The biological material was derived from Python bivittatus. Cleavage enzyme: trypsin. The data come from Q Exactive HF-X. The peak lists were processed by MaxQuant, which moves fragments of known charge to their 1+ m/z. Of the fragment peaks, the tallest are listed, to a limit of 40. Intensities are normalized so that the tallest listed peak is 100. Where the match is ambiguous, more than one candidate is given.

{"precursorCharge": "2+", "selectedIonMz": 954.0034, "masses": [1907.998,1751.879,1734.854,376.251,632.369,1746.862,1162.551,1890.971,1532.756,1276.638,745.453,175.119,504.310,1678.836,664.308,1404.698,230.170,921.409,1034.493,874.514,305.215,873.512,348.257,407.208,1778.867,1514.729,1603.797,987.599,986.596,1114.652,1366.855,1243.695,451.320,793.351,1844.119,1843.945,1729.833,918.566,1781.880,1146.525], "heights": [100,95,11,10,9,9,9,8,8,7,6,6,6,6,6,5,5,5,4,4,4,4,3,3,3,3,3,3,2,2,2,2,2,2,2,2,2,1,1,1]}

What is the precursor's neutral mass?
From (m/z − 1.00728) × 2 we get 1905.992 Da.

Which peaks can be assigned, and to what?
y1 = 175.119, tag ion = 305.215, a1 = 348.257, b1 = 376.251, y3 = 407.208, b2 = 504.310, b3 = 632.369, y5 = 664.308, b4 = 745.453, y6 = 793.351, b5 = 873.512, b5 isotope = 874.514, y7 = 921.409, b6 = 986.596, b6 isotope = 987.599, y8 = 1034.493, b7 = 1114.652, y9 = 1162.551, b8 = 1243.695, y12-NH3 = 1514.729

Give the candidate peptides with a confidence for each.
1) [TMTpro]-AQQIQIQEQEMTR (0.99)

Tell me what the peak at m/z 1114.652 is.
The ion observed at m/z 1114.652 is b7. It represents the first 7 residues (AQQIQIQ), charge 1+.

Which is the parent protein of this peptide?
Flotillin (FLOT1, A0A9F2RB87), residues 262 to 274.

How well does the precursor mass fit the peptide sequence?
m/z (calc) = 954.0024; error = +1.0 ppm.